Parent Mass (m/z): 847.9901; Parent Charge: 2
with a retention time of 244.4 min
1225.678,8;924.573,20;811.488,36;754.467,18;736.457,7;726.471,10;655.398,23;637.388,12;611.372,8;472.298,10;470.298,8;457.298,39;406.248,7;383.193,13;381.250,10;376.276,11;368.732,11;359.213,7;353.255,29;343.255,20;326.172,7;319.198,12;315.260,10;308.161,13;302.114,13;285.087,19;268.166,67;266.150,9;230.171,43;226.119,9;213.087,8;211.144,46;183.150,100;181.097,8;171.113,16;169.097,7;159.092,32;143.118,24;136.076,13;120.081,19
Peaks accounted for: y5 (470.298), b1 (343.255), b2 (457.298), b4 (655.398), b5 (754.467), b6 (811.488), b7 (924.573), b9 (1225.678), b4-H2O (637.388), b5-H2O (736.457), a1 (315.260), a5 (726.471), int(PLG) (268.166), int(DPL) (326.172), int(PLGI) (381.250), int(DPLG) (383.193), imm W (159.092), intact tag (230.171)
Best candidate: [TMT6plex]-LNPTVGLWDPLGIA
Probability: 99%
Monoisotopic mass: 1693.9606 Da
Error: +3.0 ppm
Share of listed intensity explained: 49%
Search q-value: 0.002
Protein: Light harvesting protein (Lhcf21_1, R1CGG7)
Organism: Emiliania huxleyi
Measured neutral mass: 1693.966 Da

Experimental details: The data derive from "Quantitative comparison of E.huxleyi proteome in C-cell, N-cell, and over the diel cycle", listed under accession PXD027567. Sample: Emiliania huxleyi. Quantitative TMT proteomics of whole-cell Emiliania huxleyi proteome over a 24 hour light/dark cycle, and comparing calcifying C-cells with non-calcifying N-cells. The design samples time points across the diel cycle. The sample was digested using trypsin. Acquired on Q Exactive HF with HCD.